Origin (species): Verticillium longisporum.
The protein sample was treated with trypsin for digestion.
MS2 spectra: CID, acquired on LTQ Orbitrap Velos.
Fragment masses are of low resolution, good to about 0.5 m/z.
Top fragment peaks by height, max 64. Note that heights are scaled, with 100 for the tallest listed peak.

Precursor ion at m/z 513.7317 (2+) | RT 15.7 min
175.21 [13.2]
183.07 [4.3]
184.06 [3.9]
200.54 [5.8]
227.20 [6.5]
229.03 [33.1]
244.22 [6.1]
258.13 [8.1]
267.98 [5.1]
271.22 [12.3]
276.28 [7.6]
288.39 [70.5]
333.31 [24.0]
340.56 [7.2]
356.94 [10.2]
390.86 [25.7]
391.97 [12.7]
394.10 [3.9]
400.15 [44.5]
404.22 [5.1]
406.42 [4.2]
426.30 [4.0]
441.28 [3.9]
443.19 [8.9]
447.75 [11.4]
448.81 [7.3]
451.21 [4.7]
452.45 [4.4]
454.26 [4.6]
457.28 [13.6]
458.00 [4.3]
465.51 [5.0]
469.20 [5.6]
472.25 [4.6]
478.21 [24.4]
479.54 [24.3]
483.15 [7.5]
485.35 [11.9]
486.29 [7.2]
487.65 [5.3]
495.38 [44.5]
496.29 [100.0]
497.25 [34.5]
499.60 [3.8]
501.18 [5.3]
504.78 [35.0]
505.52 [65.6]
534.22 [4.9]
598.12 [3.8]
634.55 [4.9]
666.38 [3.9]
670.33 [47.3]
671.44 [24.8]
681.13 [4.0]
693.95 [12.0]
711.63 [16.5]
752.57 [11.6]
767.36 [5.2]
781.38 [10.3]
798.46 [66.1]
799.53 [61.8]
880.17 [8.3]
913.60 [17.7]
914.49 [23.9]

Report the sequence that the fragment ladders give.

The precursor, m/z 513.7317 with charge state 2+, has neutral mass 1025.449 Da.

Reading the y ions from the C-terminus, with water plus a proton (19.018) as the start:
y2 276.28: +257.26 = a gap (could be A + W, or C(+57.02) + P, or E + K/Q, or R + T, in either order)
y3 333.31: +57.03 = G
y4 496.29: +162.98 = Y
y(n) 670.33: +174.04 = maybe S + S
y(n) 798.46: +128.13 = K/Q
y(n) 913.60: +115.14 = D
Final y -> MH+: 112.86 = L/I

b series, N-terminal end first, starting from the mass of a proton (1.007):
b2 229.03: +228.02 = a gap (could be D + L/I, or E + V, or M + P, or N + N, in either order)
b(n) 880.17: +651.14 = a gap that this step does not resolve
Remainder from the last b ion to MH+ minus water: 128.28 = K/Q

Across the two ladders, b 880.17 to the complement of y 276.28: 128.99 = E

Result: LD(K/Q)[gap 174.04]YGE(K/Q), incomplete where a mass is shown. Mass does not tell L from I, so L stands for either.

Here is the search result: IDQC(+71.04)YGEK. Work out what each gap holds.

C(+71.04) accounts for the 174.04 gap (calc. 174.046).
Calculated mass 1025.449 Da; observed 1025.449 Da.

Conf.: very likely
Peak annotations:
276.28  y2
333.31  y3
496.29  y4
670.33  y5
798.46  y6
400.15  y6++
913.60  y7
457.28  y7++
229.03  b2
880.17  b7
258.13  y2-H2O
478.21  y4-H2O
781.38  y6-NH3
390.86  y6-H2O++
666.38  a5
504.78  parent-H2O++
497.25  y4 13C
671.44  y5 13C